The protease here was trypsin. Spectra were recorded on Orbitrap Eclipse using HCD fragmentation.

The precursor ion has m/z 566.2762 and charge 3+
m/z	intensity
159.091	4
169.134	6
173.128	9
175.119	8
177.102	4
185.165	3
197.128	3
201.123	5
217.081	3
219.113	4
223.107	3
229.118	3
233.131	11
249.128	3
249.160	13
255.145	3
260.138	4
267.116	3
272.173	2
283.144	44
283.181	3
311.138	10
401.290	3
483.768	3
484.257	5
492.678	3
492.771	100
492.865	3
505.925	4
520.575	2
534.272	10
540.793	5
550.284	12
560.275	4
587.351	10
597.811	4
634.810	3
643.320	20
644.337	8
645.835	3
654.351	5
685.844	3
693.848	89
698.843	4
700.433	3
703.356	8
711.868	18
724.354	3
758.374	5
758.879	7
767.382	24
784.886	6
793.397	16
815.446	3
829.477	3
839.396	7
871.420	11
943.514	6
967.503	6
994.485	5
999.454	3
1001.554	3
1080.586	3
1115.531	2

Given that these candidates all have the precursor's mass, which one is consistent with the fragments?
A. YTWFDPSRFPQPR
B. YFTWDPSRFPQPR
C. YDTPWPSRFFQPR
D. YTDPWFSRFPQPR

B.

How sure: near certain, 99%
Fragment ions: 492.771: y8++, 693.848: y11++, 283.144: a2, 767.382: y12++, 643.320: y10++, 550.284: y9++, 311.138: b2, 175.119: y1, 758.879: y12-H2O++ isotope, 967.503: y8-NH3, 484.257: y8-NH3++, 758.374: y12-H2O++, 159.091: imm(W), 560.275: parent-H2O+++, 255.145: y2-NH3, 483.768: y8-H2O++, 634.810: y10-NH3++, 272.173: y2
Looks chimeric with: LYDLNHNEIGELIR [z=3] - 401.290: y3, 587.351: y5, 700.433: y6, 829.477: y7, 943.514: y8, 999.454: b8